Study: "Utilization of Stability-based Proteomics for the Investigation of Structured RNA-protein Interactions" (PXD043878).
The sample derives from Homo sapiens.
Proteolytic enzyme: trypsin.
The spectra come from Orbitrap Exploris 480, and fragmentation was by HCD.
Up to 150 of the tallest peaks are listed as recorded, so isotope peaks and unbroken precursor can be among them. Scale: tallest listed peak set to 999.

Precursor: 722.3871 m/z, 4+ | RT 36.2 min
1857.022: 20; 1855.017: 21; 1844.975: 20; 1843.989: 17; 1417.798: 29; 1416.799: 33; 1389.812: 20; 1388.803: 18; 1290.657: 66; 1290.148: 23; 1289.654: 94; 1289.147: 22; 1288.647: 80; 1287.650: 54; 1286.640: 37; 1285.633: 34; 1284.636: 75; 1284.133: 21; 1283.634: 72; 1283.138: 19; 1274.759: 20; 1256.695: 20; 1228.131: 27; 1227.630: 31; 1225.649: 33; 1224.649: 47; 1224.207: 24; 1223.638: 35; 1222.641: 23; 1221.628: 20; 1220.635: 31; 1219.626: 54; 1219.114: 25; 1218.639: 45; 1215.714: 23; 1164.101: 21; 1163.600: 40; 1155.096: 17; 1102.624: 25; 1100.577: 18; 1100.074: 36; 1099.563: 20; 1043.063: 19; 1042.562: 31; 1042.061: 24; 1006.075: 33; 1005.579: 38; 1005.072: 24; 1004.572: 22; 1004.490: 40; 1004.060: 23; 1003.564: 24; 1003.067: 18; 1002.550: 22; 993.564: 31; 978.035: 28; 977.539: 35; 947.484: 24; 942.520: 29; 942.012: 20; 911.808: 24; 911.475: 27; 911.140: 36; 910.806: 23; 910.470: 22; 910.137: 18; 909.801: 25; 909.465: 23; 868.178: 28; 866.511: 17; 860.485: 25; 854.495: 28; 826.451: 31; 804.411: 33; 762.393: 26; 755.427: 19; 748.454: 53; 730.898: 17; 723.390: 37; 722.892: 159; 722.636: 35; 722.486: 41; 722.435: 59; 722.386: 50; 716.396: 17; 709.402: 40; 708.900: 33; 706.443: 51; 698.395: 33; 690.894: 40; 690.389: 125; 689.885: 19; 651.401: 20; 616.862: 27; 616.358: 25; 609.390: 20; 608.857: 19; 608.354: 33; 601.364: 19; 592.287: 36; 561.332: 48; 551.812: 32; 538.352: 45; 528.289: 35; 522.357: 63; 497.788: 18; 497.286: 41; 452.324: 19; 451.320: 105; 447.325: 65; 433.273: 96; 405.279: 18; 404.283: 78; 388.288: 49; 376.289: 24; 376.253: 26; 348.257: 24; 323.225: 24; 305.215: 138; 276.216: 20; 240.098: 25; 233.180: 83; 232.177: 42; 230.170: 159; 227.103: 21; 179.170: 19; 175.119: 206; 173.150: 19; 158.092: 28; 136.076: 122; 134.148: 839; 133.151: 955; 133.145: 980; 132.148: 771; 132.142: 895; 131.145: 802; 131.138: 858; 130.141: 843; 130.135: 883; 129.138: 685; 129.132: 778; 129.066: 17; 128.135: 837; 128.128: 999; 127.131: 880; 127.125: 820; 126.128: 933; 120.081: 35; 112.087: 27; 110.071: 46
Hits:
1) [TMTpro]-QQQDEAYLASLRADQEK[TMTpro]ER (confidence 0.99)
PTMs: a TMTpro tag on the N-terminus and a TMTpro tag on K17
Elemental formula: C110[13C]14H202N32[15N]4O42
Explained intensity: 80%
Bonds covered: 9 of 18
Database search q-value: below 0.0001
Measured neutral mass: 2885.519 Da
Stretches of unproven order: L8-D14, Q15-E18
Interpreted peaks: 112.087 [imm. R-NH3]; 126.128 [reporter ion]; 127.125 [reporter ion]; 127.131 [reporter ion]; 128.128 [reporter ion]; 128.135 [reporter ion]; 129.132 [reporter ion]; 129.138 [reporter ion]; 130.135 [reporter ion]; 130.141 [reporter ion]; 131.138 [reporter ion]; 131.145 [reporter ion]; 132.142 [reporter ion]; 132.148 [reporter ion]; 133.145 [reporter ion]; 133.151 [reporter ion]; 134.148 [reporter ion]; 136.076 [imm. Y]; 158.092 [y1-NH3]; 175.119 [y1]; 305.215 [whole tag]; 405.279 [a1]; 433.273 [b1]; 497.286 [y5 2+]; 497.788 [y5 2+ 13C]; 561.332 [b2]; 716.396 [y9-NH3 2+]; 722.386 [precursor 4+]; 722.636 [precursor 4+ 13C]; 804.411 [b4]; 860.485 [y12 2+]; 942.012 [y13 2+]; 942.520 [y13 2+ 13C]; 947.484 [b14 2+]; 977.539 [y14 2+]; 978.035 [y14 2+ 13C]; 993.564 [y5]; 1004.490 [b6]; 1042.061 [y15 2+]; 1042.562 [y15 2+ 13C]; 1043.063 [y15 2+ 13C2]; 1099.563 [y16 2+]; 1100.074 [y16 2+ 13C]; 1100.577 [y16 2+ 13C2]; 1155.096 [y17-NH3 2+]; 1163.600 [y17 2+]; 1164.101 [y17 2+ 13C]; 1219.114 [y18-NH3 2+]; 1227.630 [y18 2+]; 1228.131 [y18 2+ 13C]